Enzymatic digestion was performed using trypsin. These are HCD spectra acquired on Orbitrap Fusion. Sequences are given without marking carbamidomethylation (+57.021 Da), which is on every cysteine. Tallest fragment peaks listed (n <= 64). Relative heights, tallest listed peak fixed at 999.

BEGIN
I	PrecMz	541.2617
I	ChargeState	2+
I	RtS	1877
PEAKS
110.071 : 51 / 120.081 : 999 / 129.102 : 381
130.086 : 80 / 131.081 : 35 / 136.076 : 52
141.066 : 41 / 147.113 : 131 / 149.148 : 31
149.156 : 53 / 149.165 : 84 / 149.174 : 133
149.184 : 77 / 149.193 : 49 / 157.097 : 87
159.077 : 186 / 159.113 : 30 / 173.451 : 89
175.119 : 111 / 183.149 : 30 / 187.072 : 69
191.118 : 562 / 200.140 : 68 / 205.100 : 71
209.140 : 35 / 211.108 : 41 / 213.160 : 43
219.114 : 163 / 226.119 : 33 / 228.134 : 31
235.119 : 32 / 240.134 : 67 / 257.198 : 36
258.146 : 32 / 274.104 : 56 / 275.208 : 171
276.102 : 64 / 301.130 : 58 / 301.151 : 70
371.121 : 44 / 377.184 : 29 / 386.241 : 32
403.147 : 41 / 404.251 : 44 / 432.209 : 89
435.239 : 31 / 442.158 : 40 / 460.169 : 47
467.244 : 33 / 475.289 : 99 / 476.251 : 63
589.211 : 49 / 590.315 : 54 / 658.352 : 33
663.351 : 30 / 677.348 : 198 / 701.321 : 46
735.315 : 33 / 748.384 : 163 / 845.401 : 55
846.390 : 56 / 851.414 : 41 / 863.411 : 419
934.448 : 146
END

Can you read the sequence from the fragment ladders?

Precursor neutral mass is 1080.509 Da (m/z 541.2617, charge state 2+).

The y-ion series, read from the C-terminus, with a start of 19.018 (water plus a proton):
y1 147.113: +128.095 = K
y2 275.208: +128.095 = K
y3 404.251: +129.043 = E
y4 475.289: +71.038 = A
y5 590.315: +115.026 = D
y6 677.348: +87.033 = S
y7 748.384: +71.036 = A
y8 863.411: +115.027 = maybe D
y9 934.448: +71.037 = A
Remainder from the last y ion to MH+: 147.07 = F

The steps fix FA<gap 115.027>ASDAEKK, where a mass stands for residues that they leave open.

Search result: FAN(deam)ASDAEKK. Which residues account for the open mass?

- N(deam): calculated 115.027, observed 115.027
Total: 1080.509 Da calculated, 1080.509 Da from the precursor.

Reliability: 0.99
Matched peaks:
120.081: immonium F
129.102: y1-H2O+
130.086: y1-NH3+
131.081: int(AS-CO)
141.066: int(AS-H2O)
147.113: y1+
159.077: int(AS)
187.072: int(AN(deam))
191.118: a2+
219.114: b2+
240.134: int(EK-H2O)
257.198: y2-H2O+
258.146: int(EK)
274.104: int(N(deam)AS)
275.208: y2+
386.241: y3-H2O+
403.147: int(SDAE)
404.251: y3+
432.209: y8++
475.289: y4+
590.315: y5+
677.348: y6+
748.384: y7+
845.401: y8-H2O+
846.390: y8-NH3+
863.411: y8+
934.448: y9+